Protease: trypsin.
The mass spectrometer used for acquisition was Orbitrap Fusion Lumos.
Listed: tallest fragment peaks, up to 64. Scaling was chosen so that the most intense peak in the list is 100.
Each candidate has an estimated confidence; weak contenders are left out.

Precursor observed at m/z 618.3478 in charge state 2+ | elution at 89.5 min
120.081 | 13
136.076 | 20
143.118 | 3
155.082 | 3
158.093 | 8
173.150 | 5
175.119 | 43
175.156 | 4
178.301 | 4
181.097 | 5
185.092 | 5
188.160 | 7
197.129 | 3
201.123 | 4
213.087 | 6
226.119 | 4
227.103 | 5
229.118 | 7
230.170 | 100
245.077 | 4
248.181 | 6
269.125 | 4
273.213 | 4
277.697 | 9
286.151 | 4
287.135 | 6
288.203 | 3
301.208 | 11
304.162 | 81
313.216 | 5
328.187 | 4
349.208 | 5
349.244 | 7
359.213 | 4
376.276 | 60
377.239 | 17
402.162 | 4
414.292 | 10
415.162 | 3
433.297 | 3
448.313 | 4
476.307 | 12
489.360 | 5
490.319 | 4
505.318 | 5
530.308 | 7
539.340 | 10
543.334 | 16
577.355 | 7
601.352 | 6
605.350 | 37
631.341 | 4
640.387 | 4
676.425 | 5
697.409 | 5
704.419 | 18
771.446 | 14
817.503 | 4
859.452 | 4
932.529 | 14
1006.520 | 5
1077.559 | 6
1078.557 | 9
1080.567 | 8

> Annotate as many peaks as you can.
175.119 y1, 304.162 y2, 631.341 y5, 859.452 y7, 377.239 b1, 476.307 b2, 605.350 b3, 704.419 b4, 817.503 b5, 932.529 b6, 158.093 y1-NH3, 286.151 y2-H2O, 287.135 y2-NH3, 402.162 y3-NH3, 349.244 a1, 448.313 a2, 577.355 a3, 676.425 a4, 201.123 internal VE-CO, 229.118 internal VE, 245.077 internal DE, 328.187 internal VEV, 120.081 imm(F), 230.170 whole tag

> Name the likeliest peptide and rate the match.
[+229.1629]-FVEVLDER (0.99)

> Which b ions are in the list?
b1, b2, b3, b4, b5 and b6.

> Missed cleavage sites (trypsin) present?
Count: 0.

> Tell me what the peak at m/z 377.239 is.
For m/z 377.239, the assignment is b1: the first residue (F), charge 1+.